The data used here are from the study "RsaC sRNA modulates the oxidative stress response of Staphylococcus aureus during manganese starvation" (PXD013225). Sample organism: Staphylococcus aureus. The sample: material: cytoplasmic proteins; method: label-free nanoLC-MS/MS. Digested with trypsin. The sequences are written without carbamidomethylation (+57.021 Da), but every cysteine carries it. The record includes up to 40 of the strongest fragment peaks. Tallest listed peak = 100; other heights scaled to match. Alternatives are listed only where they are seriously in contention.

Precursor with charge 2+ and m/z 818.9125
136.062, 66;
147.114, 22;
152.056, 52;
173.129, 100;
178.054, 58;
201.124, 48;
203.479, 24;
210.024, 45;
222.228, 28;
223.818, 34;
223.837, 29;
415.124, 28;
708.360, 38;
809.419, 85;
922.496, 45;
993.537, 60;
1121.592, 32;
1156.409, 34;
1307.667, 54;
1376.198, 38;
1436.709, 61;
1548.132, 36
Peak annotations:
173.129,a2
809.419,y6
1436.709,y12
993.537,y8
1307.667,y11
201.124,b2
922.496,y7
708.360,y5
1121.592,y9
Rank 1: TVEGEQALTYLQER (99%)
Mods: none
Calculated monoisotopic mass: 1635.8104 Da
Precursor mass error: +0.0 ppm
Intensity explained: 51%
Bonds covered: 7 of 13
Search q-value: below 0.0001
Neutral mass: 1635.810 Da